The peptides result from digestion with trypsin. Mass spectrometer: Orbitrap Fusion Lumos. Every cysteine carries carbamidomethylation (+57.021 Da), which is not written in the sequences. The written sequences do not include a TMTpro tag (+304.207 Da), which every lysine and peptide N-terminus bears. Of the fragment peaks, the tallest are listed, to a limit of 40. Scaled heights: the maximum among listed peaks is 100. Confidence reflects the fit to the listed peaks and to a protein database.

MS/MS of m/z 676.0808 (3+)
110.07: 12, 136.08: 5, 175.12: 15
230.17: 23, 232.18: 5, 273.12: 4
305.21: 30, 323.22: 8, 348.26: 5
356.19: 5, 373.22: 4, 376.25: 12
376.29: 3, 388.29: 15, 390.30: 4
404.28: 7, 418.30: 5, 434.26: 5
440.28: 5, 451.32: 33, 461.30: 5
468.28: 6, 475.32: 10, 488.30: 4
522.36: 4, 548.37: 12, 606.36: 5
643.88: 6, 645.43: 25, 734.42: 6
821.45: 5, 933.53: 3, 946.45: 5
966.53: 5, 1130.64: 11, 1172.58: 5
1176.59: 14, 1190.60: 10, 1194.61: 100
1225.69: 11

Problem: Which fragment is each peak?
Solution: [(451.32, "y1 +K"), (548.37, "y2 +P"), (645.43, "y3 +P"), (376.25, "b1 +A"), (475.32, "b2 +V"), (606.36, "b3 +M"), (734.42, "b4 +Q"), (821.45, "b5 +S"), (348.26, "a1"), (305.21, "cleaved tag")]

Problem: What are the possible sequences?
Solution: AVMQSQKPPK
Assignment confidence: very strong, 99%

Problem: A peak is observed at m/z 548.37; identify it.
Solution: m/z 548.37 is identified as y2, representing the last 2 residues (PK), charge 1+.

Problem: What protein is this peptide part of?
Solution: Structural maintenance of chromosomes protein 6 (Smc6, Q924W5), residues 628 to 637.

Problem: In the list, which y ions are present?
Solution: y1, y2 and y3.